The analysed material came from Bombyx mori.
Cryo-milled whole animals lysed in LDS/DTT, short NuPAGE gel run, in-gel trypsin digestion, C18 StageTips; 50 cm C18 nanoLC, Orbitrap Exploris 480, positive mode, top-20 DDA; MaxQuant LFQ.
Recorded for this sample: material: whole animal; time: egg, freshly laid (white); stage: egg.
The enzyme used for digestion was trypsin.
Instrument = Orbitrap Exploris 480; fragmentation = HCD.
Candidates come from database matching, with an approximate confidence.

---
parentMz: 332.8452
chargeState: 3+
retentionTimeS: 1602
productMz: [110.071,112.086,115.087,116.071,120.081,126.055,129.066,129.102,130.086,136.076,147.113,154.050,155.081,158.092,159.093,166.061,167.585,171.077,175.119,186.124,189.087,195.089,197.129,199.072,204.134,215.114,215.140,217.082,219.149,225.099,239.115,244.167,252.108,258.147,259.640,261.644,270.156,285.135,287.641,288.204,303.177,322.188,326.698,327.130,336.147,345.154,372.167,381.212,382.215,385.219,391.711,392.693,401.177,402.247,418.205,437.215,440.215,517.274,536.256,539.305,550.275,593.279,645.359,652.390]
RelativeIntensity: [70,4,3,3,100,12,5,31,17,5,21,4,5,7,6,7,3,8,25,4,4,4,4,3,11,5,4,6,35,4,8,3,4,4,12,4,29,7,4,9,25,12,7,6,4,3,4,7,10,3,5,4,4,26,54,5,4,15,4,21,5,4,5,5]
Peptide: QSEIHNLR
Certainty: 0.99
Other contenders: -
Theoretical neutral mass: 995.5148 Da
Backbone bonds with an ion: 5 of 7
Protein's organism: Bombyx mori
Precursor neutral mass: 995.514 Da
Residues the ladder does not order: Q1-E3
Ions assigned: 175.119 -> y1 +R, 288.204 -> y2 +L, 402.247 -> y3 +N, 539.305 -> y4 +H, 270.156 -> y4++, 652.390 -> y5 +I, 326.698 -> y5++, 158.092 -> y1-NH3, 385.219 -> y3-NH3, 261.644 -> y4-NH3++, 382.215 -> y6-H2O++, 199.072 -> b2-NH3, 327.130 -> b3-H2O, 440.215 -> b4-H2O, 110.071 -> immonium H, 112.086 -> immonium R-NH3